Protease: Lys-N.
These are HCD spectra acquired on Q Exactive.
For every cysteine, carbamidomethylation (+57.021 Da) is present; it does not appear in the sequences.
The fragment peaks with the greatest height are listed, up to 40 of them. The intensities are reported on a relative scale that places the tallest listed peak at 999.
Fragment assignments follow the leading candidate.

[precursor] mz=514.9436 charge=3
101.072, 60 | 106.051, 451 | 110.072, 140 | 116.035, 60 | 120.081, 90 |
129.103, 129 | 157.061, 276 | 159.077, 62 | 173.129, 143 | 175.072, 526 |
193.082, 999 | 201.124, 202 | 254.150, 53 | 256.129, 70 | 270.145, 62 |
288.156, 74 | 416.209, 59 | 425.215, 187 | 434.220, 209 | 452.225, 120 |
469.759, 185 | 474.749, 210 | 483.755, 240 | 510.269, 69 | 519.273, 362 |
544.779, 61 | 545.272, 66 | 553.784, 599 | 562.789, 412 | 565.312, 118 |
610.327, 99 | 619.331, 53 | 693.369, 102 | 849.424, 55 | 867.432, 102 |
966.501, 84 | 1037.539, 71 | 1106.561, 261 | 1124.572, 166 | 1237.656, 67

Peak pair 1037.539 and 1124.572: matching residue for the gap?
They sit 87.033 apart, and that matches serine (S) (residue mass 87.032).

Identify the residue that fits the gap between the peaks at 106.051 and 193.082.
Delta = 87.031; match: serine (S) (residue mass 87.032).

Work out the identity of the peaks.
106.051 → y1 +S
193.082 → y2 +S
452.225 → b4
565.312 → b5 +L
693.369 → b6 +Q
867.432 → b8 +SS
434.220 → b8^2
966.501 → b9 +V
483.755 → b9^2
1037.539 → b10 +A
519.273 → b10^2
1124.572 → b11 +S
562.789 → b11^2
1237.656 → b12 +L
619.331 → b12^2
175.072 → y2-H2O
288.156 → y3-H2O
849.424 → b8-H2O
425.215 → b8-H2O^2
474.749 → b9-H2O^2
510.269 → b10-H2O^2
1106.561 → b11-H2O
553.784 → b11-H2O^2
610.327 → b12-H2O^2
159.077 → AS internal
173.129 → SL-CO internal
201.124 → SL internal
101.072 → immonium Q
110.072 → immonium H

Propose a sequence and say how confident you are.
- KDAHLQSSVASLLSS - 99%

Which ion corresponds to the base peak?
The m/z 193.082 peak is y2, meaning the last 2 residues (SS), charge 1+.